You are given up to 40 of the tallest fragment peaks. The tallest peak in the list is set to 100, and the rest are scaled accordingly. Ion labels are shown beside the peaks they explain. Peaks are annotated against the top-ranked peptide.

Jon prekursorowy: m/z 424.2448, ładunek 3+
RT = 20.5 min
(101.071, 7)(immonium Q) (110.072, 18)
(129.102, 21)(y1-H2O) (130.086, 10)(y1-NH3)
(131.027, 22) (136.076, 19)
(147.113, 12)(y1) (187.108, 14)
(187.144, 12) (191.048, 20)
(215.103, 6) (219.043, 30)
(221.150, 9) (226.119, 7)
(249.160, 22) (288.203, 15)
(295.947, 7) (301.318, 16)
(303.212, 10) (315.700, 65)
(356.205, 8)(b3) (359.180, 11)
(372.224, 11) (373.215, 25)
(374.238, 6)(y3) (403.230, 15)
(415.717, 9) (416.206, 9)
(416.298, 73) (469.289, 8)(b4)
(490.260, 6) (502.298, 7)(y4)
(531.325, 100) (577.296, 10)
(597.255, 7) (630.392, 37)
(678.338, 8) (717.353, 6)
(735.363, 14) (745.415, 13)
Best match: ARQITAQQINK
Assignment confidence: 0.90
Other contenders: none close
Error: -2.2 ppm; Explained intensity: 11%; Backbone bonds with an ion: 5 of 10; Source protein: Regulator of nonsense transcripts 1 (Upf1, Q9EPU0); Location: 249-259; Protein's organism: Mus musculus; Observed mass: 1269.713 Da; Order not shown by the fragments: A1-Q3, T5-Q7, I9-N10
Likely co-fragmented peptide: CDVDIRK [z=2] - b2 219.04, y2 303.21, y3 416.30, y4 531.33, y5 630.39, y6 745.42

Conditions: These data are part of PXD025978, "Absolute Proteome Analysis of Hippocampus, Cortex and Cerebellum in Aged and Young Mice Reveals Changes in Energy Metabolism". Source species: Mus musculus. Sample details: strain: C57BL/10J; extract: SDS lysate, MED FASP LysC and trypsin digest. Protease for the digest: trypsin. The fragmentation method was HCD, and the measurements were made on Q Exactive HF.